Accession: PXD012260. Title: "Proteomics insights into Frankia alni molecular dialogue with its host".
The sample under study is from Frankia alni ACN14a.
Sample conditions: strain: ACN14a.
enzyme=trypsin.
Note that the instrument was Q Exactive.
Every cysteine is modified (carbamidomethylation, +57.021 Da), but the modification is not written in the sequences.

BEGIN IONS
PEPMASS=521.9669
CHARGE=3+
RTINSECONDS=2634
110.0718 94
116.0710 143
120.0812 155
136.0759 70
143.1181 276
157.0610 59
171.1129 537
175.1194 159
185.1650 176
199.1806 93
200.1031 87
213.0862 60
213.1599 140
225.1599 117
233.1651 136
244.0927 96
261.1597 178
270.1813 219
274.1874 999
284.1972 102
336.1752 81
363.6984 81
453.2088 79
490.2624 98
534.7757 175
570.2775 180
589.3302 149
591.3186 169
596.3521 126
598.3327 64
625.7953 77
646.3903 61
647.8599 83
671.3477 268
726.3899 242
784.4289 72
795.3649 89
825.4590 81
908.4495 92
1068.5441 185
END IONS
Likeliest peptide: VAVLLGGEVHVTDVR
P(correct): 99%
PTMs: none; Theoretical neutral mass: 1562.8780 Da; Mass error: +0.5 ppm; Cleavages seen: 10 of 14; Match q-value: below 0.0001; From protein: Zn-dependent alcohol dehydrogenase (FRAAL4033, Q0RIJ3); Measured neutral mass: 1562.879 Da; Order taken from the database: V1-A2, G6-E8, T12-D13
Fragment matches:
  274.1874 y2
  171.1129 b2
  143.1181 a2
  726.3899 y6
  270.1813 b3
  1068.5441 y10
  185.1650 internal-VL-CO
  534.7757 y10++
  591.3186 y11++
  175.1194 y1
  589.3302 y5
  213.1599 internal-VL
  284.1972 internal-AVL
  490.2624 y4
  244.0927 internal-GGE
  110.0718 imm H
  647.8599 y12++
  363.6984 y6++
  825.4590 y7
  453.2088 internal-HVTD